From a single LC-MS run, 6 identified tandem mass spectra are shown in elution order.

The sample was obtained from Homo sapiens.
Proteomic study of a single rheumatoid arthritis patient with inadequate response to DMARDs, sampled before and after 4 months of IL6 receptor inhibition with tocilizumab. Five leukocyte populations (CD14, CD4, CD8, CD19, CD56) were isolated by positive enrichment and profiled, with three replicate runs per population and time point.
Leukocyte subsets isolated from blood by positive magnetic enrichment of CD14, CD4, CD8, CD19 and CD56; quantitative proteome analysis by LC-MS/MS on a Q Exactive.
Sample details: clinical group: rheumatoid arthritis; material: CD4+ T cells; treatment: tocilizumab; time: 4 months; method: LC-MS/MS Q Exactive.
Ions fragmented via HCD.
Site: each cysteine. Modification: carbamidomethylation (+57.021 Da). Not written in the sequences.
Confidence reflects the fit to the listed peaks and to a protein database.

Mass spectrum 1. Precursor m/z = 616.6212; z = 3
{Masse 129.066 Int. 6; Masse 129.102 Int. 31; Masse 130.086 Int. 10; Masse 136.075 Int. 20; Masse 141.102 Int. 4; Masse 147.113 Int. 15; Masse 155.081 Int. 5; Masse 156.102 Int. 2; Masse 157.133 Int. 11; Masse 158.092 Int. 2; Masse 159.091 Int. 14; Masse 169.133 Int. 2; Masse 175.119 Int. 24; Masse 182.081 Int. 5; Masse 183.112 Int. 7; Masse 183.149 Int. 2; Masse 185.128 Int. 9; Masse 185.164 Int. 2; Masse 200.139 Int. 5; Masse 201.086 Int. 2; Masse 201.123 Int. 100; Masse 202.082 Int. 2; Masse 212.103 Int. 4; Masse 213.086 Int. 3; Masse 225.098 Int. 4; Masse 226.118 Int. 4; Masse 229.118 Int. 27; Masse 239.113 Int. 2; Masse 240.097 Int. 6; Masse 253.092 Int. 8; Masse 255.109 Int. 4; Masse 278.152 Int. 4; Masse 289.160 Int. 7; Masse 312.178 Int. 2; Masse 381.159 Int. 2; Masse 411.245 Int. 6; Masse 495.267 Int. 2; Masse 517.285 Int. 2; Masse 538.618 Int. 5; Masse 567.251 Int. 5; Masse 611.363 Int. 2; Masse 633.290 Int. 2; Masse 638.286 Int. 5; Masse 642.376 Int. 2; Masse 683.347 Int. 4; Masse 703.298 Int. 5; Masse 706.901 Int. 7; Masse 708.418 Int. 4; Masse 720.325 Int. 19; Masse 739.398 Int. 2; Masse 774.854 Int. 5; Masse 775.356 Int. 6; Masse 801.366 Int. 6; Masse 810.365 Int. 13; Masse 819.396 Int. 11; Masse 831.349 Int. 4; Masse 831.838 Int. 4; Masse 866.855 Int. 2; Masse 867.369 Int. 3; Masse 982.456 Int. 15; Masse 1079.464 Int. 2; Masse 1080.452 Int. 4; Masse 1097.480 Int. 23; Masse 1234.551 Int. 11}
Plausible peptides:
* DLAGGSLHDYVSNTENR - confident
Molecular formula: C76H118N24O30 | Precursor error: -1.5 ppm | Explained intensity: 63% | Cleavages seen: 10 of 16 | Neutral mass: 1846.842 Da
Fragment matches:
* 175.12 = y1
* 289.16 = y2
* 633.29 = y5
* 720.33 = y6
* 819.40 = y7
* 982.46 = y8
* 1097.48 = y9
* 1234.55 = y10
* 774.85 = y14^2+
* 810.37 = y15^2+
* 229.12 = b2
* 158.09 = y1-NH3
* 703.30 = y6-NH3
* 1079.46 = y9-H2O
* 1080.45 = y9-NH3
* 801.37 = y15-H2O^2+
* 201.12 = a2
* 129.07 = internal AG
* 157.13 = internal LA-CO
* 185.13 = internal LA
* 202.08 = internal SN
* 225.10 = internal HD-CO
* 253.09 = internal HD
* 136.08 = imm Y
* 775.36 = y14^2+ iso1

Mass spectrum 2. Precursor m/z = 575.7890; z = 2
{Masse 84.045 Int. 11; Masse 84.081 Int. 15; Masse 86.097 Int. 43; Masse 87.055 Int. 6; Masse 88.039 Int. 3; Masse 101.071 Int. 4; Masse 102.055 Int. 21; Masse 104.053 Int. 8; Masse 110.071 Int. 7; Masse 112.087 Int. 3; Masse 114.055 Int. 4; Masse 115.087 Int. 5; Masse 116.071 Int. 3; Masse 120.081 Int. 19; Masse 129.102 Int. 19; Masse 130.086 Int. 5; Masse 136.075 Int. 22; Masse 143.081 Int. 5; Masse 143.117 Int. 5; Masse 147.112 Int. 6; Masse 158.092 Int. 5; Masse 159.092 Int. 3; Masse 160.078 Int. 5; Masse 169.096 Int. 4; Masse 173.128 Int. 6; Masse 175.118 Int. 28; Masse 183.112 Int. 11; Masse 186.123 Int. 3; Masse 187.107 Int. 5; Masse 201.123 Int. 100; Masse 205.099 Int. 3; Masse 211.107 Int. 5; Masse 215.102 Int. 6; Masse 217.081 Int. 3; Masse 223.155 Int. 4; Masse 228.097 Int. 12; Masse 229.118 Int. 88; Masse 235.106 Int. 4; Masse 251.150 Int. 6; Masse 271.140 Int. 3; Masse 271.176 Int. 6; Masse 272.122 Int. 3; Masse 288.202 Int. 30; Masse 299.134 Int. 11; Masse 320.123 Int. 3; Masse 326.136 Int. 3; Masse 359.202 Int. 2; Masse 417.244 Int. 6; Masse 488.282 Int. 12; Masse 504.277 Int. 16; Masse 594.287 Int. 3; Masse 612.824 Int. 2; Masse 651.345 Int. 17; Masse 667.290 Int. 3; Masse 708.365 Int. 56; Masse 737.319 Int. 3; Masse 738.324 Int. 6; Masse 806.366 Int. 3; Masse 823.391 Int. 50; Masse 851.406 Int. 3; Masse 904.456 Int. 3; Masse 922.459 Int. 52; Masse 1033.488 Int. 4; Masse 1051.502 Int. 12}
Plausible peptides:
* VEVDGFSELR - confident
Molecular formula: C50H79N13O18 | Precursor error: -2.7 ppm | Explained intensity: 73% | Cleavages seen: 9 of 9 | Neutral mass: 1149.563 Da
Fragment matches:
* 175.12 = y1
* 288.20 = y2
* 417.24 = y3
* 504.28 = y4
* 651.35 = y5
* 708.37 = y6
* 823.39 = y7
* 922.46 = y8
* 1051.50 = y9
* 229.12 = b2
* 158.09 = y1-NH3
* 271.18 = y2-NH3
* 806.37 = y7-NH3
* 904.46 = y8-H2O
* 1033.49 = y9-H2O
* 211.11 = b2-H2O
* 201.12 = a2
* 187.11 = internal VD-CO
* 215.10 = internal VD
* 217.08 = internal SE
* 235.11 = internal FS
* 272.12 = internal VDG
* 320.12 = internal DGF
* 84.05 = imm E-H2O
* 86.10 = imm L/I
* 88.04 = imm D
* 102.06 = imm E
* 112.09 = imm R-NH3
* 120.08 = imm F

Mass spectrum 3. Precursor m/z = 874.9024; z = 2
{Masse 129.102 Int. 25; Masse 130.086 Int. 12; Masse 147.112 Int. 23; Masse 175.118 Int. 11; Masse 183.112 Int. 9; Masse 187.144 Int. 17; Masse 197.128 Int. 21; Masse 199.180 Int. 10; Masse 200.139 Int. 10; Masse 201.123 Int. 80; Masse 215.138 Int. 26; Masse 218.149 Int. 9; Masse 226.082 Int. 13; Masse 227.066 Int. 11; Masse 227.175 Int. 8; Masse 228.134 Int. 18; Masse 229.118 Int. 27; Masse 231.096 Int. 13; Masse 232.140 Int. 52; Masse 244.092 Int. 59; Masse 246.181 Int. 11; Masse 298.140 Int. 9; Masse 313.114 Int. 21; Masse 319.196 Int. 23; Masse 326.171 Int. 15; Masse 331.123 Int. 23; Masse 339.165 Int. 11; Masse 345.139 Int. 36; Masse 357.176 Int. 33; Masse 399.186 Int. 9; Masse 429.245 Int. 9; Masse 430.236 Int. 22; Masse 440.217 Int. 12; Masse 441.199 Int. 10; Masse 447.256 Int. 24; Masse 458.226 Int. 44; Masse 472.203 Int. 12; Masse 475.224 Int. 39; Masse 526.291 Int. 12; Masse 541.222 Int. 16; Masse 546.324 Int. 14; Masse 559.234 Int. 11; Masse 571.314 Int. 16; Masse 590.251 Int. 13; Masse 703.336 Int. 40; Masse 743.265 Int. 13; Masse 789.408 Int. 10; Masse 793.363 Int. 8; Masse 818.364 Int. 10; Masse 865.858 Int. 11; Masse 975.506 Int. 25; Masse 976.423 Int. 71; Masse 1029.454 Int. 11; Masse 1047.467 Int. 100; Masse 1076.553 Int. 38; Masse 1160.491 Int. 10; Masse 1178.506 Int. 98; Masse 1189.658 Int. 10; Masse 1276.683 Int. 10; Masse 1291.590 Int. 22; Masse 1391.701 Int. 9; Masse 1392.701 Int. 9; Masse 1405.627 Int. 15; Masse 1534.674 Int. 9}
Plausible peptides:
* ITENLMATGDLDQDGR - fairly confident
Molecular formula: C70H117N21O29S | Precursor error: -8.2 ppm | Explained intensity: 67% | Cleavages seen: 12 of 15 | Neutral mass: 1747.790 Da
Fragment matches:
* 175.12 = y1
* 232.14 = y2
* 475.22 = y4
* 590.25 = y5
* 703.34 = y6
* 818.36 = y7
* 976.42 = y9
* 1047.47 = y10
* 1178.51 = y11
* 1291.59 = y12
* 1405.63 = y13
* 1534.67 = y14
* 215.14 = b2
* 458.23 = b4
* 1160.49 = y11-H2O
* 197.13 = b2-H2O
* 326.17 = b3-H2O
* 440.22 = b4-H2O
* 441.20 = b4-NH3
* 1029.45 = b10-NH3
* 187.14 = a2
* 200.14 = internal NL-CO
* 201.12 = internal DL-CO
* 226.08 = internal EN-H2O
* 228.13 = internal NL
* 229.12 = internal DL
* 231.10 = internal TE
* 244.09 = internal EN
* 339.17 = internal ENL-H2O
* 345.14 = internal TEN
* 357.18 = internal ENL
* 472.20 = internal DLDQ

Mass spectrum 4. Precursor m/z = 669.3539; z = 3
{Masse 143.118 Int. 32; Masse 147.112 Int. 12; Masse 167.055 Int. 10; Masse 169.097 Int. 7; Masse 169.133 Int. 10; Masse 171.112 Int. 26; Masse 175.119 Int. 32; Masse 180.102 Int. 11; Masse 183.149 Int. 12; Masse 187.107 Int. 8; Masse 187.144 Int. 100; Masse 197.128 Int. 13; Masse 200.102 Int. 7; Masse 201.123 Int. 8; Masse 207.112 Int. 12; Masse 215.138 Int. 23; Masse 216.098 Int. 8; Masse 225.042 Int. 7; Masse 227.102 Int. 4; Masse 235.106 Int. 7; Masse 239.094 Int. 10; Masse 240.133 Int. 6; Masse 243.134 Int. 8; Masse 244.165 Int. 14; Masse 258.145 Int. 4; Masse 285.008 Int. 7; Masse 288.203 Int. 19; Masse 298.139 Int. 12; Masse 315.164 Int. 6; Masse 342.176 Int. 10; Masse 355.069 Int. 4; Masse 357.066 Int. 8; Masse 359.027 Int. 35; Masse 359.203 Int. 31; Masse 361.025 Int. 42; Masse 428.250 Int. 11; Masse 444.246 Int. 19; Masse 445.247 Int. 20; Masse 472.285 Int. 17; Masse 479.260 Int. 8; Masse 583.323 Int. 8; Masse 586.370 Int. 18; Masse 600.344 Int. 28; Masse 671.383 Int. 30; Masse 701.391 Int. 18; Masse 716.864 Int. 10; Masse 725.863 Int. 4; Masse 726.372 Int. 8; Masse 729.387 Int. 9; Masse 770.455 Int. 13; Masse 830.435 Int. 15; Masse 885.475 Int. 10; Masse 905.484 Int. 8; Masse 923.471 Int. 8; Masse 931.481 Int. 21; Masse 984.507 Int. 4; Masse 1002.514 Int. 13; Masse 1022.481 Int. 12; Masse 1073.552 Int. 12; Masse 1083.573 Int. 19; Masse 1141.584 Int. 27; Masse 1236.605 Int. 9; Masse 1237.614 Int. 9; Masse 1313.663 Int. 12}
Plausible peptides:
* TIELVHTEPTDVAQLPSR - confident
Molecular formula: C87H144N24O30 | Precursor error: -4.1 ppm | Explained intensity: 51% | Cleavages seen: 11 of 17 | Neutral mass: 2005.040 Da
Fragment matches:
* 175.12 = y1
* 359.20 = y3
* 180.10 = y3^2+
* 472.29 = y4
* 600.34 = y5
* 671.38 = y6
* 770.46 = y7
* 885.48 = y8
* 1083.57 = y10
* 1313.66 = y12
* 725.86 = y13^2+
* 215.14 = b2
* 923.47 = b8
* 1236.61 = b11
* 342.18 = y3-NH3
* 583.32 = y5-NH3
* 716.86 = y13-H2O^2+
* 197.13 = b2-H2O
* 1002.51 = b9-H2O
* 187.14 = a2
* 143.12 = internal VA-CO
* 171.11 = internal VA
* 200.10 = internal AQ
* 227.10 = internal EP
* 243.13 = internal IE
* 479.26 = internal ELVH
* 1237.61 = b11 iso1

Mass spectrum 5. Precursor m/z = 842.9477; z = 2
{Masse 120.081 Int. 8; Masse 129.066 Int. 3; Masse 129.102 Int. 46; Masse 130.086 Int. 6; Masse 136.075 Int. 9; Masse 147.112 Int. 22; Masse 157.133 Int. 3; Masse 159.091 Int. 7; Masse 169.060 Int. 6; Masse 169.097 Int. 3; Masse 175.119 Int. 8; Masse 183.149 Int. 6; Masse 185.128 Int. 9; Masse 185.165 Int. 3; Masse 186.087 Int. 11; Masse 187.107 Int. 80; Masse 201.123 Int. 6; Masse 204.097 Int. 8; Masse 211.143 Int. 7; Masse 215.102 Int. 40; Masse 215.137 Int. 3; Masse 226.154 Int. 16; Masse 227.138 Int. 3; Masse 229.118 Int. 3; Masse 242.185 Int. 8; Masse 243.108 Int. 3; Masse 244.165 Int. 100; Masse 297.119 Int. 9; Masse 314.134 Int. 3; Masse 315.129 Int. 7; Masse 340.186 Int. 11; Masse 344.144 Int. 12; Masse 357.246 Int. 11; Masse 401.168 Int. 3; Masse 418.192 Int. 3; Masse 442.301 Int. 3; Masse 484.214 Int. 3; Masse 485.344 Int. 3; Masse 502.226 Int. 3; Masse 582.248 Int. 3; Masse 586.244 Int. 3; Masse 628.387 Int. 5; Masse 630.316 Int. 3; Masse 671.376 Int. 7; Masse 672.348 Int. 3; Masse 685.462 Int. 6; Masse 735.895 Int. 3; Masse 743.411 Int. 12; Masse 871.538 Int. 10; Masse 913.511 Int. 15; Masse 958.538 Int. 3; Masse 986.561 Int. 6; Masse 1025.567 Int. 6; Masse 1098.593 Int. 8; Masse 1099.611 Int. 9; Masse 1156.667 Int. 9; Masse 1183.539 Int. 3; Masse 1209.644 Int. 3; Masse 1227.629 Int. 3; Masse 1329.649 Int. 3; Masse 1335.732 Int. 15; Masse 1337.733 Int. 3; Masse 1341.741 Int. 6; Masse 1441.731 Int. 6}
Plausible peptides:
* DVEGQGLDWSLKIPK - confident
Molecular formula: C76H121N19O24 | Precursor error: -1.4 ppm | Explained intensity: 72% | Cleavages seen: 12 of 14 | Neutral mass: 1683.881 Da
Fragment matches:
* 147.11 = y1
* 244.17 = y2
* 357.25 = y3
* 485.34 = y4
* 685.46 = y6
* 871.54 = y7
* 986.56 = y8
* 1156.67 = y10
* 1341.74 = y12
* 671.38 = y12^2+
* 735.90 = y13^2+
* 215.10 = b2
* 344.14 = b3
* 401.17 = b4
* 586.24 = b6
* 1441.73 = b13
* 129.10 = y1-H2O
* 130.09 = y1-NH3
* 226.15 = y2-H2O
* 227.14 = y2-NH3
* 187.11 = a2
* 183.15 = internal IP-CO
* 186.09 = internal GQ
* 201.12 = internal SL
* 211.14 = internal IP
* 229.12 = internal VE
* 242.19 = internal LK
* 243.11 = internal GQG
* 297.12 = internal EGQ-H2O
* 315.13 = internal EGQ
* 442.30 = internal SLKI
* 502.23 = internal LDWS
* 159.09 = imm W

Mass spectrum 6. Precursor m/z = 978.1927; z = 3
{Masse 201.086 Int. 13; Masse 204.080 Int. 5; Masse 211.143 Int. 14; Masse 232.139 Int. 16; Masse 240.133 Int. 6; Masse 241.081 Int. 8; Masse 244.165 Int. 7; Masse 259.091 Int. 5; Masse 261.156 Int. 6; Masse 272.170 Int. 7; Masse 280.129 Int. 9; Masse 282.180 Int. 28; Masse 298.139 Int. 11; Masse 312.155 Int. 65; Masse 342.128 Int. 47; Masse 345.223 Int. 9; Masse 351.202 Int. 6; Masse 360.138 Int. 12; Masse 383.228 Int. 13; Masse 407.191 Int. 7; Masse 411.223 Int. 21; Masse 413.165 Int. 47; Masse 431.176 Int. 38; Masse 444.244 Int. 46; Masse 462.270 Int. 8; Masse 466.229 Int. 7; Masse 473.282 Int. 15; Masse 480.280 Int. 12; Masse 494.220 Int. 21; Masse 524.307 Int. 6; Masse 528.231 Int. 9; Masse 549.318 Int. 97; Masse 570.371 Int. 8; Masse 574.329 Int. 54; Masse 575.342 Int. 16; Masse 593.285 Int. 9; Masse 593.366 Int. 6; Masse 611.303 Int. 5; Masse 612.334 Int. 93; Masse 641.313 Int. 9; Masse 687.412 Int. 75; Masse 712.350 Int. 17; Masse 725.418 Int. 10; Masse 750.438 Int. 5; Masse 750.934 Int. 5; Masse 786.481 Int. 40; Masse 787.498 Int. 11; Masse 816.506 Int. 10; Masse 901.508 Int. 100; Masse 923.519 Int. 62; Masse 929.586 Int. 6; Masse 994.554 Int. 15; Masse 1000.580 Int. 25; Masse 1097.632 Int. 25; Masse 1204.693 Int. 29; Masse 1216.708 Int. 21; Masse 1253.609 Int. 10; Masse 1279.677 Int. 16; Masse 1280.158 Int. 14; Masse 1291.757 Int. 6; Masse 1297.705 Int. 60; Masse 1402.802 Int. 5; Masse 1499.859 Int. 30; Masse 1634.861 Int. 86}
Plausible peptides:
* [Gln->pyro-Glu]-QSRRDFAPPGQQKREAPVDVLTQIGR - fairly confident
Molecular formula: C126H206N42O39 | Precursor error: +4.6 ppm | Explained intensity: 42% | Cleavages seen: 10 of 25 | Neutral mass: 2931.556 Da
Fragment matches:
* 232.14 = y2
* 345.22 = y3
* 473.28 = y4
* 574.33 = y5
* 687.41 = y6
* 786.48 = y7
* 901.51 = y8
* 1000.58 = y9
* 1097.63 = y10
* 549.32 = y10^2+
* 1297.71 = y12
* 280.13 = internal EAP-H2O
* 298.14 = internal EAP
* 312.16 = internal PVD
* 411.22 = internal PVDV
* 524.31 = internal PVDVL